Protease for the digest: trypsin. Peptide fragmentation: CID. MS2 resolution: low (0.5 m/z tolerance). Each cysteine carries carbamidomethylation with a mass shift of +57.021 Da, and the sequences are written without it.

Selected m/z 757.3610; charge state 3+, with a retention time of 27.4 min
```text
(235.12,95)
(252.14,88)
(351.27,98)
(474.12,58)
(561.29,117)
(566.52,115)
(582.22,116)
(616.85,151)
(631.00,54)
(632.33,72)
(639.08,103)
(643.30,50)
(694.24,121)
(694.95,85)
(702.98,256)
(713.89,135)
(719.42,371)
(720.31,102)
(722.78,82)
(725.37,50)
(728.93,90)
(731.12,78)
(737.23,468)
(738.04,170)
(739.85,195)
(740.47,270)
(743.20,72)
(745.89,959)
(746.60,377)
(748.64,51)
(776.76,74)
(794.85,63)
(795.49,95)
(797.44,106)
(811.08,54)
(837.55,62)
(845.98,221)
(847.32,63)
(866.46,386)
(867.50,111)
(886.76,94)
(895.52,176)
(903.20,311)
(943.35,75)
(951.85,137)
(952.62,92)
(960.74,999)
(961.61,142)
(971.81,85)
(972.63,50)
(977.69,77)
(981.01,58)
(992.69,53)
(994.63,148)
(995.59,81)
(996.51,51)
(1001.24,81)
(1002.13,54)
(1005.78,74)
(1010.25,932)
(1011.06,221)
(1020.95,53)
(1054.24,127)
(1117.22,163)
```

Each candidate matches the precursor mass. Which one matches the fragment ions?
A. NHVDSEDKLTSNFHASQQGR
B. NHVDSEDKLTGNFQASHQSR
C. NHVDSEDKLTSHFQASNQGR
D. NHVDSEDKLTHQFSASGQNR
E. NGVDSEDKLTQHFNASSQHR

D, which is NHVDSEDKLTHQFSASGQNR. b and y ions matched to peaks: 10 for A, 11 for B, 13 for C, 19 for D and 2 for E.

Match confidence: 90%
Annotation:
m/z 960.74: y17++
m/z 1010.25: y18++
m/z 737.23: y13++
m/z 866.46: y8
m/z 719.42: y7
m/z 903.20: y16++
m/z 702.98: b12++
m/z 616.85: y11++
m/z 994.63: y9
m/z 561.29: y5
m/z 566.52: y10++
m/z 867.50: y8 M+1
m/z 797.44: b7
m/z 639.08: b11++
m/z 720.31: y7 M+1
m/z 351.27: b3
m/z 235.12: b2-NH3
m/z 252.14: b2
m/z 1001.24: y18-H2O++
m/z 995.59: y9 M+1
m/z 632.33: y6
m/z 794.85: y14++
m/z 474.12: y4
m/z 811.08: b14-H2O++